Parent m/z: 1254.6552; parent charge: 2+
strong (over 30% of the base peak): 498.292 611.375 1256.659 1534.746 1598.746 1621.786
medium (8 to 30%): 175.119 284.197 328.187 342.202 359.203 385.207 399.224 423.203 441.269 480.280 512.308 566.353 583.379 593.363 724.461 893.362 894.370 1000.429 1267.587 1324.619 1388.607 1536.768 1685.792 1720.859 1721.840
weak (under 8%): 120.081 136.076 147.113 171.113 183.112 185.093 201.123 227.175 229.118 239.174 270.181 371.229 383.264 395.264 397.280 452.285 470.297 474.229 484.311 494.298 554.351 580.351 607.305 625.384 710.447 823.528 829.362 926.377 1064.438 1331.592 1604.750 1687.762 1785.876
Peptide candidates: {"LGIVDLLVSPLGPGLGNPEEN[+0.9840]TM[+15.9949]R": "95%"}
Mods: deamidation on N21 and oxidation on M23
Molecular formula: C109H182N28O37S
Theoretical neutral mass: 2507.2941 Da
Explained intensity: 68%
Bonds covered: 14 of 23
Matched peaks: {"b2": 171.113, "y1": 175.119, "int GIV": 270.181, "b3": 284.197, "int IVD": 328.187, "int DLL": 342.202, "y3-CH4SO": 359.203, "b4": 383.264, "int GIVD": 385.207, "y3": 423.203, "int IVDL": 441.269, "a5": 470.297, "y4-CH4SO": 474.229, "b5-H2O": 480.280, "b5": 498.292, "a6": 583.379, "b6-H2O": 593.363, "b6": 611.375, "b7": 724.461, "b8": 823.528, "y7": 893.362, "y7 M+1": 894.370, "y9-CH4SO": 1000.429, "y9": 1064.438, "y12-CH4SO": 1267.587, "y13-CH4SO": 1324.619, "y12": 1331.592, "y13": 1388.607, "y15-CH4SO": 1534.746, "y15": 1598.746, "y16-CH4SO": 1621.786, "y16": 1685.792, "y17-CH4SO": 1720.859}

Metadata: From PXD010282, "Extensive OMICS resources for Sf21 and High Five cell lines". Species in the dataset: Spodoptera frugiperda and Trichoplusia ni. Conditions of this sample: strain: Sf21; material: cells; extract: tryptic peptides, high pH reversed-phase prefractionated; method: MaxQuant Andromeda peak list, HCD FTMS. Protein cleavage by trypsin. Peaks come from MaxQuant's processed lists, in which most multiply charged fragments are given as 1+.